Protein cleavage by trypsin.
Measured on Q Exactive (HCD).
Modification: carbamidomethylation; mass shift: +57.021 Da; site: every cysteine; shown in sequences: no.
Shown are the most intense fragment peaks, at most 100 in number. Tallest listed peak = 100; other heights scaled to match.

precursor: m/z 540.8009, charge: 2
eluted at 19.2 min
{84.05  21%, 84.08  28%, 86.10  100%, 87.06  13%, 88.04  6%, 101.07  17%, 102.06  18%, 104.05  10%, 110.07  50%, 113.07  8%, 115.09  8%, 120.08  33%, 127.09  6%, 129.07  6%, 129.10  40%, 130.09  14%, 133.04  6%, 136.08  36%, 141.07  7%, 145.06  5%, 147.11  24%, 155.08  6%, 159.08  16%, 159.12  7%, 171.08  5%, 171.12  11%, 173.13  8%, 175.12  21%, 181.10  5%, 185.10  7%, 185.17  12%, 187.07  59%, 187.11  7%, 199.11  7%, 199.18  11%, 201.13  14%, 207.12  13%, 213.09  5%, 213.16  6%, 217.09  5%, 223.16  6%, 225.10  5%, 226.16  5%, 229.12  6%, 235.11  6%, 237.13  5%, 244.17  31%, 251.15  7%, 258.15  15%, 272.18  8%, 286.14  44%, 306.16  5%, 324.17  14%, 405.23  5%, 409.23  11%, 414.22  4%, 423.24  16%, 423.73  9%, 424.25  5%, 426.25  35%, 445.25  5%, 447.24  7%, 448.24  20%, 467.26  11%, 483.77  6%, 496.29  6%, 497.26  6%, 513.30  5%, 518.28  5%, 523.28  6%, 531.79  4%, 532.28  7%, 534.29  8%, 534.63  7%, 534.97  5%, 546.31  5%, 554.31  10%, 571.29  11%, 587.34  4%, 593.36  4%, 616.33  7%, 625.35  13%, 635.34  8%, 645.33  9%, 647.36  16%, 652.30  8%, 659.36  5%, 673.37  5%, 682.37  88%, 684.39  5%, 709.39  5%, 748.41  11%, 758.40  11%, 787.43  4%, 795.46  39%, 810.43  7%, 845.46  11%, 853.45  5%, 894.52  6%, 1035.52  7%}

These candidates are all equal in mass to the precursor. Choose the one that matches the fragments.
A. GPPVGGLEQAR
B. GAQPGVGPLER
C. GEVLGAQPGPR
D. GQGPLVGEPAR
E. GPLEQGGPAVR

Candidate C. Ion types: b and y; matched: 4 for A, 1 for B, 9 for C, 1 for D and 3 for E.

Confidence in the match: 99%
Labelled peaks: 86.10 is imm. L/I; 682.37 is y7; 187.07 is b2; 286.14 is b3; 795.46 is y8; 426.25 is y4; 84.05 is imm. E-H2O; 175.12 is y1; 102.06 is imm. E; 101.07 is imm. Q; 159.08 is a2; 258.15 is a3; 625.35 is y6; 409.23 is y4-NH3; 554.31 is y5; 272.18 is y2; 532.28 is p-NH3++; 894.52 is y9; 531.79 is p-H2O++